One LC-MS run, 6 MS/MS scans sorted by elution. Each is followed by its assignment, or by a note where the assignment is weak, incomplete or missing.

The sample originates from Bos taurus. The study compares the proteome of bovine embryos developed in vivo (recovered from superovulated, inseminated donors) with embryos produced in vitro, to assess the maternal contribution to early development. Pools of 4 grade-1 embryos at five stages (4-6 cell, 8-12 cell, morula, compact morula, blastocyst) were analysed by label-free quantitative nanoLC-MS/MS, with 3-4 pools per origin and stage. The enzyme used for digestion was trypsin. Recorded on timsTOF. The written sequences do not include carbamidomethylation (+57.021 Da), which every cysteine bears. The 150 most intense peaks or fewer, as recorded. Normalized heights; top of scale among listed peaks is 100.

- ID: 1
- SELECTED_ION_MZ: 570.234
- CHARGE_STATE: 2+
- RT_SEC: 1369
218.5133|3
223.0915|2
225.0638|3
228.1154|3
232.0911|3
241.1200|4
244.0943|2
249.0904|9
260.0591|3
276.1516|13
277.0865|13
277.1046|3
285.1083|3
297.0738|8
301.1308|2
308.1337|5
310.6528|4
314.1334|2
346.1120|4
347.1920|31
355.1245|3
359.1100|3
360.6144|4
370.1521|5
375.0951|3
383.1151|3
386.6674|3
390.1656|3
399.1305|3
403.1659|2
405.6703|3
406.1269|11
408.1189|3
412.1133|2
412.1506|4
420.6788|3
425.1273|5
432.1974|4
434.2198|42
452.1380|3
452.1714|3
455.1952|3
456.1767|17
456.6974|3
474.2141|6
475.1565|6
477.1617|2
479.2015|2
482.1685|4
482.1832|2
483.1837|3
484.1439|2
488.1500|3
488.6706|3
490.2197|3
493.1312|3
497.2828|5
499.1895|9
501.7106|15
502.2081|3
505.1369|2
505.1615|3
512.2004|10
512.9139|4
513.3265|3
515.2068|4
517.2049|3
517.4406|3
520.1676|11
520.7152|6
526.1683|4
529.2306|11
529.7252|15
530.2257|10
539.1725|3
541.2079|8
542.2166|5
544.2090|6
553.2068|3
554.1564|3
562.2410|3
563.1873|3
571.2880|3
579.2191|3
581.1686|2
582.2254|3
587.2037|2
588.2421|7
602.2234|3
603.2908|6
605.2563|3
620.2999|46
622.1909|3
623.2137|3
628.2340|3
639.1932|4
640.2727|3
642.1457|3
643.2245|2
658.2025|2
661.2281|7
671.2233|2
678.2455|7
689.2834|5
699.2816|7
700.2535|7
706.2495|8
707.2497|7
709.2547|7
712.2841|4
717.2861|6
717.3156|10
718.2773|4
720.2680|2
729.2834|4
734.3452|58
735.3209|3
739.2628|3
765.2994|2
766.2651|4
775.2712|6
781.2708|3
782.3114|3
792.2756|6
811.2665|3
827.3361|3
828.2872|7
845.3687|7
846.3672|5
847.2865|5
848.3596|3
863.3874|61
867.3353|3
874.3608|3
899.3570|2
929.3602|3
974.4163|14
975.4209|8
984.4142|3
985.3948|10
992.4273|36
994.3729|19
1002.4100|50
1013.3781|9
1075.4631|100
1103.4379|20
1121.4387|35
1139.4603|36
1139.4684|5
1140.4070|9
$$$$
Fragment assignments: no ion series assigned
Best match: no confident match

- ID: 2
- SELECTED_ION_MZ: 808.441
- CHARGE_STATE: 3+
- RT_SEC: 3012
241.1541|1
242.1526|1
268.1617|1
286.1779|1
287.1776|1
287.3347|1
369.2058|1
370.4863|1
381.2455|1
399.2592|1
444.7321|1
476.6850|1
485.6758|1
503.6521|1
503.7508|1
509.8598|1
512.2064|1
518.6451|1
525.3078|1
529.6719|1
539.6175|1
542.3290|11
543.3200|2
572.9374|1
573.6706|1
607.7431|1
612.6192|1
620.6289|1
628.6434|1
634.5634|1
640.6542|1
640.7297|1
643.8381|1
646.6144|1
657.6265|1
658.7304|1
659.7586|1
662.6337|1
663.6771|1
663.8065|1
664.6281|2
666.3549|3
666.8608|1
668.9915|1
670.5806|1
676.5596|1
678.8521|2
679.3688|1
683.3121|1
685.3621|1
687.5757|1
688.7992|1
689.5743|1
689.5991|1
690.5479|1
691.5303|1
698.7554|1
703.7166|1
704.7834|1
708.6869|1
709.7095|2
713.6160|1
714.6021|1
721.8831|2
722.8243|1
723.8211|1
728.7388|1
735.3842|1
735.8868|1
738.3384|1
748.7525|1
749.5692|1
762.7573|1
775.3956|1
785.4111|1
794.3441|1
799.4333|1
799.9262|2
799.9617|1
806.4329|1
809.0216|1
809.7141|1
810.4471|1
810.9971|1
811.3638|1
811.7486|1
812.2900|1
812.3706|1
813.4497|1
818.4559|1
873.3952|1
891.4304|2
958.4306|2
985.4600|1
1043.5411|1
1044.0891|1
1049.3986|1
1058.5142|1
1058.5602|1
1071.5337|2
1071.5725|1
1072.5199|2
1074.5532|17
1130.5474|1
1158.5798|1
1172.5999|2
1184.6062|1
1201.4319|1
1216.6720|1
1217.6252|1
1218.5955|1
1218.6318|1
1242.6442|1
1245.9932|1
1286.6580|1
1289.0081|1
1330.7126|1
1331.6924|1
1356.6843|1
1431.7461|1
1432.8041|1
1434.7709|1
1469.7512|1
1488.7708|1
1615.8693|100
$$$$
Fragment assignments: no ion series assigned
Best match: unidentified

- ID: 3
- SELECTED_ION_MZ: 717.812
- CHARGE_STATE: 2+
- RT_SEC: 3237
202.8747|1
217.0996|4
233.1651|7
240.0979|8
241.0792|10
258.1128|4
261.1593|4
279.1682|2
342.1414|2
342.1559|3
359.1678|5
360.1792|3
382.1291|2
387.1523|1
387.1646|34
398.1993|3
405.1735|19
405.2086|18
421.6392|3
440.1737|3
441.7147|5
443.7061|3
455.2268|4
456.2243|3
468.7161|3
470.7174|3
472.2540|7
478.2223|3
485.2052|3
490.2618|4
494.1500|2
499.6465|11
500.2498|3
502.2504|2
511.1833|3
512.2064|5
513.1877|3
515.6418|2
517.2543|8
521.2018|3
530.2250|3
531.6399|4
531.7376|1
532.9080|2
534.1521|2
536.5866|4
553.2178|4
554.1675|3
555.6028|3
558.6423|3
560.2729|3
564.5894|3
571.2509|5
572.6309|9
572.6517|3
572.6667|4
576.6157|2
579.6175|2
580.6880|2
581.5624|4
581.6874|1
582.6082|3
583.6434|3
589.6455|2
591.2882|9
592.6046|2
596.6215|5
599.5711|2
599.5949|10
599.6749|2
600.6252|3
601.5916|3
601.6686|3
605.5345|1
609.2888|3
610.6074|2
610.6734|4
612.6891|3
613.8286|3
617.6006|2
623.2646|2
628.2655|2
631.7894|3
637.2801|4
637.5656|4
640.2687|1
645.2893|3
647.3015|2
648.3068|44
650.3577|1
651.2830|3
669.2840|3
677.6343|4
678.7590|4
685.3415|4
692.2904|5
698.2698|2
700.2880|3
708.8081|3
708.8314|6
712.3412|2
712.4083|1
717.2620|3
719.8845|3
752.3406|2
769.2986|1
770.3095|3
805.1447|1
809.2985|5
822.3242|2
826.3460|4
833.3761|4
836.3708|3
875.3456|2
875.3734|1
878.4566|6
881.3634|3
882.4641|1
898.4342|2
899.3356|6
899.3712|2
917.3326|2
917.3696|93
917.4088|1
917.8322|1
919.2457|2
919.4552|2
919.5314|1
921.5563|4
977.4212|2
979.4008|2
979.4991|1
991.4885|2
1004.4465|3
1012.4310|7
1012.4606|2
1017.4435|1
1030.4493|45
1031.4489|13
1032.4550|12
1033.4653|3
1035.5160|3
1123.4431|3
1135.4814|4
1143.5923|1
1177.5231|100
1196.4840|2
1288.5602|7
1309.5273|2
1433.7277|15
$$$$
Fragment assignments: no ion series assigned
Best match: none found

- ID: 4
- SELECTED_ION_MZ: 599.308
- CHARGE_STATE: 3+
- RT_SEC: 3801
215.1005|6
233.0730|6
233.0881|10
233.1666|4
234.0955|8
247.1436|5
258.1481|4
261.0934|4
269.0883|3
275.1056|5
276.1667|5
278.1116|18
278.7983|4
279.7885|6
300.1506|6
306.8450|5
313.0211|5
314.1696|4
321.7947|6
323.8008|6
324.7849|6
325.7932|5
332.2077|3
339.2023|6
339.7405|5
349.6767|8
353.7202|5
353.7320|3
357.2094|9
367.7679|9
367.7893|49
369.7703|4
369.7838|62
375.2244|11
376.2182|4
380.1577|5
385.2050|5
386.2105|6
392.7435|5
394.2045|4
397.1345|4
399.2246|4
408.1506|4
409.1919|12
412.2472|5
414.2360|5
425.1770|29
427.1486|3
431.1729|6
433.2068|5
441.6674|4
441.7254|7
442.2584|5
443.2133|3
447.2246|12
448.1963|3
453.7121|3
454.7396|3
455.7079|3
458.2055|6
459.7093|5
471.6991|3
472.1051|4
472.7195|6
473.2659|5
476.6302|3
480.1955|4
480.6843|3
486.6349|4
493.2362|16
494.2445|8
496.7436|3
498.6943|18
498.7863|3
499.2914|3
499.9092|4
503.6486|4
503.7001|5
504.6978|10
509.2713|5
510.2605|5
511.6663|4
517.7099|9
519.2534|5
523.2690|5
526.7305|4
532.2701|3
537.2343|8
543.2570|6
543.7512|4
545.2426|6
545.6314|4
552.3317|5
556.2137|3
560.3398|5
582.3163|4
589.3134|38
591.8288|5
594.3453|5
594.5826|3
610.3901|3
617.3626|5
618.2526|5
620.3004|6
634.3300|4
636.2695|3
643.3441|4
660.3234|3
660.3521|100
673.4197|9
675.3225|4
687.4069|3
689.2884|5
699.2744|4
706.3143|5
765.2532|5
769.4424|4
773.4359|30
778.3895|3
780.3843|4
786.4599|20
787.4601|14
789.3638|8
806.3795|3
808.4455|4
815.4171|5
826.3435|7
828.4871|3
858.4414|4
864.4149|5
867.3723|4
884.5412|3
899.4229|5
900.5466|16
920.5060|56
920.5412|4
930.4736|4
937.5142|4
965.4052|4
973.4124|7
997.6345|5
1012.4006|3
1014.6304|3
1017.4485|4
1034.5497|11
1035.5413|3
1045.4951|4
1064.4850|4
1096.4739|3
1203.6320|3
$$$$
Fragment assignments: no ion series assigned
Best match: none found

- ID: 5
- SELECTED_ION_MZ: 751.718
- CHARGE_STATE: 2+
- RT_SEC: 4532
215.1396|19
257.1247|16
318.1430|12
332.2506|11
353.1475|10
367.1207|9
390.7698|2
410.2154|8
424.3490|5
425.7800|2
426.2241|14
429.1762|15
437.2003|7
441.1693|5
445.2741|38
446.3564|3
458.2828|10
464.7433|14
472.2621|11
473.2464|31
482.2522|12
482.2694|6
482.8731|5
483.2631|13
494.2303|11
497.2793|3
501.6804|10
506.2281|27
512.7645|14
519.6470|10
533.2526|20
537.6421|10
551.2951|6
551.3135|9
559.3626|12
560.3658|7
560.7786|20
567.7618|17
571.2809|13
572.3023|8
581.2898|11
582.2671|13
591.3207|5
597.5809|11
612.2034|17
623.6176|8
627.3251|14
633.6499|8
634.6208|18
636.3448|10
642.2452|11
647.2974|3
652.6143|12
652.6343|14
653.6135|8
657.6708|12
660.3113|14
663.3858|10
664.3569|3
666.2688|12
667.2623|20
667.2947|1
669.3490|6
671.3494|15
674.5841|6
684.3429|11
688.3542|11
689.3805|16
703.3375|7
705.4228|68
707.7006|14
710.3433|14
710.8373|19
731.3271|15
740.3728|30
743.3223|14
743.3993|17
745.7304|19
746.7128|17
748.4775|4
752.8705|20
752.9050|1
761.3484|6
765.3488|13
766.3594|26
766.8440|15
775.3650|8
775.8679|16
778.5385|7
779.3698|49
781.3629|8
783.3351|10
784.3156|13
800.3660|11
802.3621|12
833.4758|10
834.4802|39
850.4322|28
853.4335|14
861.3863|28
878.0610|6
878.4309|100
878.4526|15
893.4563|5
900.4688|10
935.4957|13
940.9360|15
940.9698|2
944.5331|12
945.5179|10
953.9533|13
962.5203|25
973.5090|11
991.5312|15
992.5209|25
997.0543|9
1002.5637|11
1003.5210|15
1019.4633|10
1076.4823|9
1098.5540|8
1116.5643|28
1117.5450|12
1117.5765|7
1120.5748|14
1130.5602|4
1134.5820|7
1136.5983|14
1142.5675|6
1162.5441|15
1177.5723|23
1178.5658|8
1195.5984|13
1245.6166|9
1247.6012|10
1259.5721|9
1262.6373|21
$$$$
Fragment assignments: no ion series assigned
Best match: unidentified

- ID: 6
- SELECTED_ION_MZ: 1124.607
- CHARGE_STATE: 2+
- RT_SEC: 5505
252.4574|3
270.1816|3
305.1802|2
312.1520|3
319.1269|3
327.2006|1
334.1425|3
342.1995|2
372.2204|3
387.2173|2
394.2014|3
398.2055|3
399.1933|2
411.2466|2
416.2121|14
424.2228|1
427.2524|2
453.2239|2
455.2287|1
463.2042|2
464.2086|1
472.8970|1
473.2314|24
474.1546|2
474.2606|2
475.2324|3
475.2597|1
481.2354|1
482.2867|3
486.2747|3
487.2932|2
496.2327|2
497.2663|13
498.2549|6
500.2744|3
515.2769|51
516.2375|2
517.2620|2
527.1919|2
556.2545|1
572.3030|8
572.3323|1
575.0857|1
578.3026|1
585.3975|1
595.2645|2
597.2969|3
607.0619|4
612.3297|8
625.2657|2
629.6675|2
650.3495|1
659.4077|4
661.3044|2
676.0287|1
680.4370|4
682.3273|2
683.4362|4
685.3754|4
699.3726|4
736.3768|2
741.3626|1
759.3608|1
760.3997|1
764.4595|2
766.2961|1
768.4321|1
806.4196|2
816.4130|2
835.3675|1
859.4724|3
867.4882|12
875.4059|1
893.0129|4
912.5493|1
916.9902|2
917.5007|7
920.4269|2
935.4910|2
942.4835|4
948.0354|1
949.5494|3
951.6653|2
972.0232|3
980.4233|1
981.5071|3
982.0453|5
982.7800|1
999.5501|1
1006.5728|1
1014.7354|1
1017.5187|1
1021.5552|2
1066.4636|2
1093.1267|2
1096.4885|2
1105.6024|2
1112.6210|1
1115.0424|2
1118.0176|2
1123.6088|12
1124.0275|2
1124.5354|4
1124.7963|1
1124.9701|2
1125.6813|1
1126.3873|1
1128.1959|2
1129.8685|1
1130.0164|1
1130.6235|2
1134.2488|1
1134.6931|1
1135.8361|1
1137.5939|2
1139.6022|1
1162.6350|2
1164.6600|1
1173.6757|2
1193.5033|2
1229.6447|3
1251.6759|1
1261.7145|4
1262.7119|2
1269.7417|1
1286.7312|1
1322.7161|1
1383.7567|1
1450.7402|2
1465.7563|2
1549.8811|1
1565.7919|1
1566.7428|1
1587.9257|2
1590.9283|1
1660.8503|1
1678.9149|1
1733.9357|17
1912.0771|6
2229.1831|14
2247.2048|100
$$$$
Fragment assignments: 473.2314 = y5 | 572.3030 = y6 | 685.3754 = y7 | 1549.8811 = y16 | 1733.9357 = y18 | 867.4882 = y18²⁺ | 916.9902 = y19²⁺ | 416.2121 = b4 | 515.2769 = b5 | 612.3297 = b6 | 699.3726 = b7 | 981.5071 = b10 | 1137.5939 = b12 | 1450.7402 = b15 | 455.2287 = y5-H2O | 972.0232 = y20-H2O²⁺ | 1021.5552 = y21-H2O²⁺ | 398.2055 = b4-H2O | 399.1933 = b4-NH3 | 497.2663 = b5-H2O | 498.2549 = b5-NH3 | 682.3273 = b7-NH3 | 270.1816 = internal GVI | 312.1520 = internal VPD | 327.2006 = internal VQV | 342.1995 = internal VIE | 427.2524 = internal IEAL
Best match: TSVQVPSPANGVIEALLVPDGGK
Match confidence: good